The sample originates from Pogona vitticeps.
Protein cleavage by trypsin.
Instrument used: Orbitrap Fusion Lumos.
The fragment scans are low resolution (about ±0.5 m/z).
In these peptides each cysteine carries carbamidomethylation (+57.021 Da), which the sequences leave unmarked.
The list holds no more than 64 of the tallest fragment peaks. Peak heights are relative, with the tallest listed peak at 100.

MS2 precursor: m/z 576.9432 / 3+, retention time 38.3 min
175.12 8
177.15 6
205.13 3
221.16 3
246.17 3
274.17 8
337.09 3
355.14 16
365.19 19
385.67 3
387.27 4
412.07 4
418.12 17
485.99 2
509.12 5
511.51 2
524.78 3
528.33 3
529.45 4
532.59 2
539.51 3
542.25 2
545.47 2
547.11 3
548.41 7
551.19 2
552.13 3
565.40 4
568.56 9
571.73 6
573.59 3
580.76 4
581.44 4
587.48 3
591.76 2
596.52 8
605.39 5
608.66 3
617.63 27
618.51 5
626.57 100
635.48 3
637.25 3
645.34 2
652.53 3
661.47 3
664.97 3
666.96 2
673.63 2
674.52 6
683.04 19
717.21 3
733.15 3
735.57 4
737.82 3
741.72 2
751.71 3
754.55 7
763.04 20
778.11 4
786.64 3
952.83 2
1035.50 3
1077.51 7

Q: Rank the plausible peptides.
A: GFCLPPHCSRGERR
Confidence: high

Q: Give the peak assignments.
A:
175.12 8 y1
177.15 6 a2
205.13 3 b2
221.16 3 none
246.17 3 none
274.17 8 none
337.09 3 none
355.14 16 none
365.19 19 b3
385.67 3 none
387.27 4 none
412.07 4 none
418.12 17 y10 3+ or b11-H2O 3+
485.99 2 none
509.12 5 none
511.51 2 none
524.78 3 none
528.33 3 none
529.45 4 none
532.59 2 none
539.51 3 none
542.25 2 none
545.47 2 none
547.11 3 none
548.41 7 none
551.19 2 none
552.13 3 none
565.40 4 none
568.56 9 none
571.73 6 none
573.59 3 none
580.76 4 none
581.44 4 none
587.48 3 none
591.76 2 none
596.52 8 none
605.39 5 none
608.66 3 none
617.63 27 y10-H2O 2+ or y10-NH3 2+
618.51 5 none
626.57 100 y10 2+
635.48 3 none
637.25 3 none
645.34 2 none
652.53 3 none
661.47 3 none
664.97 3 none
666.96 2 none
673.63 2 none
674.52 6 none
683.04 19 y11 2+
717.21 3 none
733.15 3 none
735.57 4 none
737.82 3 none
741.72 2 none
751.71 3 none
754.55 7 none
763.04 20 y12 2+
778.11 4 none
786.64 3 none
952.83 2 none
1035.50 3 none
1077.51 7 none